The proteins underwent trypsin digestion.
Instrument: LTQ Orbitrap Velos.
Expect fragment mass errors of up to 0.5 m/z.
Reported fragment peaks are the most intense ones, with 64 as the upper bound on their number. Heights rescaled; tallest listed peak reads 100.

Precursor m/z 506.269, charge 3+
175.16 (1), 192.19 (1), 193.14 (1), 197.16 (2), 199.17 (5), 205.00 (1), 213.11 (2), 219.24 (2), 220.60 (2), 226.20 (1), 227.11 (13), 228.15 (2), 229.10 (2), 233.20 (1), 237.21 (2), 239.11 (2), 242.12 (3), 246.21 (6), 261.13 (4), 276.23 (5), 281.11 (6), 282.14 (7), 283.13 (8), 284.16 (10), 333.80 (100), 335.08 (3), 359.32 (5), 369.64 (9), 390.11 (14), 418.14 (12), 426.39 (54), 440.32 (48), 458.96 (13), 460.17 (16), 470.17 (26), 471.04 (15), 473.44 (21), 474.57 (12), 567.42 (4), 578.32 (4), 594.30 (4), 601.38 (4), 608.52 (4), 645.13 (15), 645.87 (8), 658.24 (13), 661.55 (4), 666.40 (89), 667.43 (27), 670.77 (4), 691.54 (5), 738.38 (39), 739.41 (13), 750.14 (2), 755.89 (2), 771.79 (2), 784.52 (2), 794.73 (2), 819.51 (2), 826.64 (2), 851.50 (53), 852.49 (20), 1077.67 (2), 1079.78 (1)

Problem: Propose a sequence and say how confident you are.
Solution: RYEAFALPEPAPR [near certain, 98%]

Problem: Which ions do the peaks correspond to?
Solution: 175.16 = y1, 220.60 = y4^2+, 333.80 = y6^2+, 369.64 = b6^2+, 390.11 = y7^2+, 440.32 = y4, 666.40 = y6, 738.38 = b6, 739.41 = b6 iso1, 851.50 = b7, 852.49 = b7 iso1, 1077.67 = b9

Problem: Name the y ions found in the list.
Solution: y1, y4, y6 and y7.

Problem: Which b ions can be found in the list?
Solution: b6, b7 and b9.

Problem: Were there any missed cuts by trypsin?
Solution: Missed after R1; count 1.

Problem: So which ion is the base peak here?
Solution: m/z 333.80 is labelled y6^2+, which refers to the last 6 residues (PEPAPR), charge 2+.